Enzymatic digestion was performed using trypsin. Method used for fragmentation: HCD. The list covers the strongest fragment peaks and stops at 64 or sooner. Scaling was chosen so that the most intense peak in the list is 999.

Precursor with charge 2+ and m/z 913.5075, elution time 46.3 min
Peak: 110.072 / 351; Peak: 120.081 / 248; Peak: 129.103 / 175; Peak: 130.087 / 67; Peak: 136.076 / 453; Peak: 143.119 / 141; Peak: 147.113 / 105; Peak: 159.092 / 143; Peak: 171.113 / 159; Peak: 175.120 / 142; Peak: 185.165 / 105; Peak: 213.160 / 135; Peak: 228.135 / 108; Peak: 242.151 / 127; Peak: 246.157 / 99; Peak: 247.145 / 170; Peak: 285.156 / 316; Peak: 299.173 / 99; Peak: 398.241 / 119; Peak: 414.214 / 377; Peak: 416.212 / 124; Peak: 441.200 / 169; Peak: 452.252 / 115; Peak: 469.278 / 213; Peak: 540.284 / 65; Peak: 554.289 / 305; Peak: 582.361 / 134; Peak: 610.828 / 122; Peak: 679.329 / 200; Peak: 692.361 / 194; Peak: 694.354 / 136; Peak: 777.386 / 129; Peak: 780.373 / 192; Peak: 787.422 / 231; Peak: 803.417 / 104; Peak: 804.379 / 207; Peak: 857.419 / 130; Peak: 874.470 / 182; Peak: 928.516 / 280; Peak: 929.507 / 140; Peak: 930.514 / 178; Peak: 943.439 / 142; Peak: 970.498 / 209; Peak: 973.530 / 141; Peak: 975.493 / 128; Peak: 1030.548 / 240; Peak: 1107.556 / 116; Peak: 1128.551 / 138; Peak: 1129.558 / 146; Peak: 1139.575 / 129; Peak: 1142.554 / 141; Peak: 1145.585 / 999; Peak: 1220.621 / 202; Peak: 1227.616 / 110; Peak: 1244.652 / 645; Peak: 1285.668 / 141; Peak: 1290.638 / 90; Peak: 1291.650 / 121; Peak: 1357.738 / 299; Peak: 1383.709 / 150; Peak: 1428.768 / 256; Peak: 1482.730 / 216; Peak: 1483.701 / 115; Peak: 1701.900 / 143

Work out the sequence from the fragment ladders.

Precursor m/z 913.5075 at 2+ works out to 1825.000 Da neutral mass.

The y ladder begins at 19.018 (water plus a proton) and is read from the C-terminus:
y1 175.120: +156.102 = R
y2 246.157: +71.037 = A
y? 787.422: +541.265 = an unassigned stretch
y? 874.470: +87.048 = S
y? 973.530: +99.060 = V
y? 1030.548: +57.018 = G
y? 1145.585: +115.037 = perhaps D
y? 1244.652: +99.067 = V
y? 1357.738: +113.086 = L/I
y? 1428.768: +71.030 = A
Gap from the last y ion to MH+: 397.24 = an unassigned stretch

b ladder as read from the N-terminus, with a proton (1.007) as the base:
b2 171.113: +170.106 = a mass that would fit A + V, or G + L/I
b3 285.156: +114.043 = N
b4 398.241: +113.085 = L/I
b5 469.278: +71.037 = A
b6 582.361: +113.083 = L/I

So far the sequence reads <170.106>NLALV<115.037>GVS<541.265>AR, with masses in place of the unread parts. L = Leu or Ile.

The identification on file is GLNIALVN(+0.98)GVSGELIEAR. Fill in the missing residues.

GL accounts for the 170.106 gap (calc. 170.106).
N(+0.98) accounts for the 115.037 gap (calc. 115.027).
GELIE accounts for the 541.265 gap (calc. 541.275).
The peptide's calculated mass is 1824.995 Da.

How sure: secure
Peaks accounted for:
175.12 → y1
246.16 → y2
787.42 → y7
874.47 → y8
973.53 → y9
1030.55 → y10
1145.59 → y11
1244.65 → y12
1357.74 → y13
1428.77 → y14
171.11 → b2
285.16 → b3
398.24 → b4
469.28 → b5
582.36 → b6
1128.55 → y11-NH3
1227.62 → y12-NH3
452.25 → b5-NH3
143.12 → a2
299.17 → internal-NIA
1129.56 → y11-NH3 M+1